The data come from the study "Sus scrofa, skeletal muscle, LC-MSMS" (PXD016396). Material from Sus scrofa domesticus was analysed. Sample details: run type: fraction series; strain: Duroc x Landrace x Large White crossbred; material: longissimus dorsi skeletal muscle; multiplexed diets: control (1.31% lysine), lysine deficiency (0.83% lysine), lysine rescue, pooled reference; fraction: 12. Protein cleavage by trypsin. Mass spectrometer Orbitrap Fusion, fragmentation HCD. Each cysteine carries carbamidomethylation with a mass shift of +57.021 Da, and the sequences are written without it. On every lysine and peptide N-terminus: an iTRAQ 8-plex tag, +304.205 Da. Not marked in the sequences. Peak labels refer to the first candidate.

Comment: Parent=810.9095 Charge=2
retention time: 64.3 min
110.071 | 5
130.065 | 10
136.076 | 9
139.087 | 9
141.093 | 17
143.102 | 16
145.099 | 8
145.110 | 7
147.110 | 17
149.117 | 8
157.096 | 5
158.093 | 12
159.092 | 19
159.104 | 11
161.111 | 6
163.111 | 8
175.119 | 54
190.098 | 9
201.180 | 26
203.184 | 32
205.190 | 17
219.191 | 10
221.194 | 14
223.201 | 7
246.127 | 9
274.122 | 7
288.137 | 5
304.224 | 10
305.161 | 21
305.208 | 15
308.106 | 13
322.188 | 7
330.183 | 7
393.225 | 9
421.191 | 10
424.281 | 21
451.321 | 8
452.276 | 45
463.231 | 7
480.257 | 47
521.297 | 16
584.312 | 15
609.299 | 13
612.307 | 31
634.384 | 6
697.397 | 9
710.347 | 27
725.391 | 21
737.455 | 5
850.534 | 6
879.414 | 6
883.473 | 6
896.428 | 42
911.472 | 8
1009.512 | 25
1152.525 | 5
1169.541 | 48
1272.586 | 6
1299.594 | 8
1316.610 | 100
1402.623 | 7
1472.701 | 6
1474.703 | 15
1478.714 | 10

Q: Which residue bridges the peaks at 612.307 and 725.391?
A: Here the gap is 113.084, a match for leucine or isoleucine (L/I) with its residue mass of 113.084.

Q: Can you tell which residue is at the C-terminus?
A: It is arginine (R).

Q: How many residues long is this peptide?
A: 10 residues.

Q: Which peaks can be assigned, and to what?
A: 175.119 = y1, 322.188 = y2, 393.225 = y3, 480.257 = y4, 609.299 = y5, 710.347 = y6, 896.428 = y7, 1009.512 = y8, 1169.541 = y9, 612.307 = b2, 725.391 = b3, 911.472 = b4, 158.093 = y1-NH3, 305.161 = y2-NH3, 463.231 = y4-NH3, 1152.525 = y9-NH3, 584.312 = a2, 697.397 = a3, 246.127 = internal CI-CO, 274.122 = internal CI, 288.137 = internal WT, 159.092 = immonium W

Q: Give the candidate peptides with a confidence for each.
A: FCIWTESAFR (prob. 99%)

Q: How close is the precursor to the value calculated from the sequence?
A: The expected m/z is 810.9109, making the error -1.8 ppm.

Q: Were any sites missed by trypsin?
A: Missed sites: 0.

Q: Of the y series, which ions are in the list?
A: y1, y2, y3, y4, y5, y6, y7, y8 and y9.